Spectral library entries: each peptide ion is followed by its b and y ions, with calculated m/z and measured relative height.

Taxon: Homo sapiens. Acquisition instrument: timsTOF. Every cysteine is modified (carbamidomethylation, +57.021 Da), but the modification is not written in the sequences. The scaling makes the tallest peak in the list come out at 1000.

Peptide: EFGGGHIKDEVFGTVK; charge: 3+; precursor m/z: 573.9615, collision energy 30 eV
x=722.383 y=1000 = y14^2 | x=551.319 y=439 = y5 | x=568.322 y=268 = y10^2 | x=650.387 y=268 = y6 | x=511.779 y=242 = y9^2 | x=665.362 y=230 = y12^2
x=779.430 y=191 = y7 | x=404.250 y=186 = y4 | x=795.917 y=156 = y15^2 | x=894.457 y=143 = y8 | x=585.242 y=140 = b6 | x=1135.636 y=140 = y10
x=693.872 y=130 = y13^2 | x=698.326 y=122 = b7 | x=585.283 y=107 = b11^2 | x=636.851 y=105 = y11^2 | x=1022.552 y=94 = y9

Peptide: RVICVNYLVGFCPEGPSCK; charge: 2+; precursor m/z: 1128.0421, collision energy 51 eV
x=677.292 y=1000 = y6 | x=1018.550 y=923 = b8 | x=369.261 y=659 = b3 | x=529.292 y=626 = b4 | x=394.175 y=583 = y3 | x=1481.739 y=561 = b12
x=491.228 y=527 = y4 | x=1081.444 y=483 = y9 | x=934.376 y=450 = y8 | x=1117.619 y=352 = b9 | x=774.345 y=319 = y7 | x=1138.466 y=297 = y10

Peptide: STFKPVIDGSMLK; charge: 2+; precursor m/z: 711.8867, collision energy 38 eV
x=535.291 y=1000 = y5 | x=1163.577 y=929 = b11 | x=959.523 y=765 = y9 | x=773.456 y=588 = b7 | x=650.318 y=529 = y6 | x=862.470 y=494 = y8
x=1032.536 y=318 = b10

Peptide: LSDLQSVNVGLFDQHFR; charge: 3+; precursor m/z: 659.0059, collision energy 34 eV
x=587.305 y=1000 = y4 | x=709.862 y=702 = y12^2 | x=702.332 y=542 = y5 | x=830.434 y=542 = y14^2 | x=459.246 y=524 = y3 | x=773.892 y=518 = y13^2
x=429.234 y=435 = b4 | x=616.812 y=435 = y10^2 | x=1019.506 y=435 = y8 | x=322.187 y=428 = y2 | x=510.257 y=423 = y8^2 | x=425.204 y=381 = y6^2
x=1232.617 y=363 = y10 | x=666.346 y=351 = y11^2 | x=857.436 y=280 = b8 | x=1118.574 y=250 = y9 | x=316.150 y=232 = b3 | x=849.400 y=232 = y6
x=962.484 y=232 = y7 | x=559.791 y=220 = y9^2 | x=931.463 y=214 = y16^2 | x=1418.718 y=185 = y12

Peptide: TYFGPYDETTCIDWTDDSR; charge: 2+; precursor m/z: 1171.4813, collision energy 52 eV
x=593.253 y=1000 = y5 | x=377.178 y=582 = y3 | x=265.118 y=564 = b2 | x=262.151 y=546 = y2 | x=1167.474 y=436 = y9 | x=894.359 y=424 = y7
x=973.394 y=419 = b8 | x=779.332 y=390 = y6 | x=844.351 y=390 = b7 | x=729.324 y=372 = b6 | x=1007.443 y=349 = y8 | x=492.205 y=331 = y4
x=1369.569 y=314 = y11 | x=1498.611 y=291 = y12 | x=469.208 y=227 = b4 | x=1268.521 y=221 = y10 | x=1074.442 y=209 = b9 | x=412.187 y=186 = b3
x=1613.638 y=116 = y13

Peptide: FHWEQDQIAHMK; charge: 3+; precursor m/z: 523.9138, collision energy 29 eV
x=486.249 y=1000 = y4 | x=415.212 y=764 = y3 | x=599.333 y=685 = y5 | x=285.135 y=459 = b2 | x=471.214 y=449 = b3 | x=728.315 y=439 = b5
x=550.264 y=327 = y9^2 | x=600.257 y=309 = b4 | x=643.303 y=276 = y10^2 | x=842.419 y=274 = y7 | x=971.401 y=246 = b7 | x=843.342 y=244 = b6
x=421.713 y=197 = y7^2 | x=485.742 y=175 = y8^2 | x=711.833 y=167 = y11^2 | x=1099.520 y=159 = y9 | x=300.632 y=156 = b4^2 | x=727.392 y=156 = y6
x=970.477 y=150 = y8 | x=712.314 y=134 = b11^2 | x=278.153 y=126 = y2 | x=486.204 y=106 = b7^2 | x=1155.522 y=89 = b9 | x=646.794 y=65 = b10^2
x=300.170 y=53 = y5^2

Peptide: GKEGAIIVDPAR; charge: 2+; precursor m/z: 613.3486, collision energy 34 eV
x=315.166 y=1000 = b3 | x=911.531 y=857 = y9 | x=343.209 y=693 = y3 | x=1051.578 y=571 = b11 | x=670.388 y=543 = y6 | x=669.393 y=521 = b7
x=557.304 y=436 = y5 | x=372.188 y=414 = b4 | x=556.309 y=407 = b6 | x=783.472 y=407 = y7 | x=854.509 y=400 = y8 | x=768.461 y=364 = b8
x=1040.573 y=329 = y10 | x=458.236 y=293 = y4 | x=883.488 y=193 = b9

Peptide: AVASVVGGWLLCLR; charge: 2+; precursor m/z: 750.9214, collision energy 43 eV
x=1330.730 y=1000 = y12 | x=1073.592 y=991 = y9 | x=288.203 y=937 = y2 | x=428.250 y=919 = b5 | x=561.318 y=766 = y4 | x=974.524 y=694 = y8
x=329.182 y=676 = b4 | x=527.319 y=658 = b6 | x=448.234 y=648 = y3 | x=1172.661 y=640 = y10 | x=641.362 y=631 = b8 | x=1259.693 y=577 = y11
x=860.481 y=567 = y6 | x=674.402 y=450 = y5 | x=917.503 y=441 = y7 | x=940.525 y=441 = b10

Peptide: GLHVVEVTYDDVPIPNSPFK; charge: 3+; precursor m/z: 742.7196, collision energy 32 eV
x=689.362 y=1000 = y6 | x=899.499 y=989 = y8 | x=614.796 y=626 = b11^2 | x=664.330 y=459 = b12^2 | x=450.253 y=381 = y8^2 | x=557.282 y=379 = b10^2
x=734.420 y=335 = b7 | x=499.787 y=304 = y9^2 | x=418.237 y=291 = b8^2 | x=835.467 y=243 = b8 | x=407.240 y=221 = b4 | x=506.309 y=214 = b5
x=635.351 y=203 = b6 | x=802.446 y=186 = y7 | x=1228.584 y=166 = b11 | x=1327.653 y=151 = b12 | x=1113.594 y=127 = y10 | x=478.266 y=112 = y4
x=592.309 y=101 = y5 | x=1228.621 y=101 = y11 | x=345.184 y=94 = y6^2 | x=998.531 y=92 = b9 | x=499.769 y=59 = b9^2 | x=391.234 y=57 = y3
x=998.567 y=20 = y9 | x=1113.557 y=20 = b10

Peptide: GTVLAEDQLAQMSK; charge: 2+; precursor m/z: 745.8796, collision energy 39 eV
x=564.281 y=1000 = y5 | x=365.185 y=930 = y3 | x=1049.493 y=853 = y9 | x=234.145 y=713 = y2 | x=920.451 y=597 = y8 | x=258.145 y=582 = b3
x=805.424 y=520 = y7 | x=371.229 y=512 = b4 | x=493.244 y=465 = y4 | x=677.365 y=442 = y6 | x=442.266 y=395 = b5 | x=1233.614 y=333 = y11
x=1120.530 y=217 = y10

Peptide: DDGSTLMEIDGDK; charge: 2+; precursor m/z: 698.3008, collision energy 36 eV
x=676.315 y=1000 = y6 | x=807.355 y=831 = y7 | x=319.161 y=514 = y3 | x=375.115 y=502 = b4 | x=476.162 y=416 = b5 | x=547.272 y=268 = y5
x=1021.487 y=268 = y9 | x=231.061 y=243 = b2 | x=434.188 y=243 = y4 | x=1108.519 y=222 = y10 | x=920.439 y=206 = y8 | x=589.246 y=181 = b6
x=1165.541 y=132 = y11

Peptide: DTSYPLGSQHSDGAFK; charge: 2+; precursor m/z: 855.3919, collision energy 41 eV
x=889.416 y=1000 = y8 | x=821.368 y=895 = b8 | x=1033.470 y=860 = y10 | x=1288.544 y=790 = b12 | x=624.299 y=649 = y6 | x=1243.607 y=649 = y12
x=734.336 y=456 = b7